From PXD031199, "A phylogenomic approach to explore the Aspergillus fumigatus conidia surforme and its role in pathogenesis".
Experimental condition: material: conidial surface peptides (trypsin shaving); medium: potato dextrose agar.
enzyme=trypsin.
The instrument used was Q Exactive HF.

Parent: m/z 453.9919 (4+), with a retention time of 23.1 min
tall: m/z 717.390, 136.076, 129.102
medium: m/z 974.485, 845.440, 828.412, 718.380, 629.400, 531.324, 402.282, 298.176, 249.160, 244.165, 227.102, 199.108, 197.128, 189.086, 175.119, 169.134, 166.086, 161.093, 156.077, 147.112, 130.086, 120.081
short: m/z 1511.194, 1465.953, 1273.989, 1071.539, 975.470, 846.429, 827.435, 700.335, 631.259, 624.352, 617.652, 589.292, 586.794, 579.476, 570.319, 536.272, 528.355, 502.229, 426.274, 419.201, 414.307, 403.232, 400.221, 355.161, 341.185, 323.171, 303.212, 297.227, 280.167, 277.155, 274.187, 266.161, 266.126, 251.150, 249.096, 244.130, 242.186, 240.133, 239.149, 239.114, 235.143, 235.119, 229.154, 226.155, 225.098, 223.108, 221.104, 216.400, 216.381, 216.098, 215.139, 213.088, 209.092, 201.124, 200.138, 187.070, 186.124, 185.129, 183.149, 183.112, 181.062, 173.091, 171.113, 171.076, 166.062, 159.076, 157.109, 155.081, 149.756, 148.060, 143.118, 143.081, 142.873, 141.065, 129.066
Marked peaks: y1 +K = 147.112; y2 +R = 303.212; y3 +V = 402.282; y4 +E = 531.324; y6 +GE = 717.390; y7 +Q = 845.440; y8 +E = 974.485; y9 +P = 1071.539; y9++ = 536.272; y10++ +T = 586.794; b2 +TS = 189.086; y1-H2O = 129.102; y1-NH3 = 130.086; y7-H2O = 827.435; y7-NH3 = 828.412; b2-H2O = 171.076; a2 = 161.093; internal PVT-H2O = 280.167; internal PVT = 298.176; internal PEQ = 355.161
Proposed peptides: {"TSQKPVTPEQGEEVRK": 0.99}
Elemental formula: C76H129N23O28 | Monoisotopic mass: 1811.9377 Da | Error: +0.4 ppm | Share of listed intensity explained: 35% | Cleavages seen: 10 of 15 | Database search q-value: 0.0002 | Residues whose order the peaks leave open: T1-S2, Q3-V6, G11-E12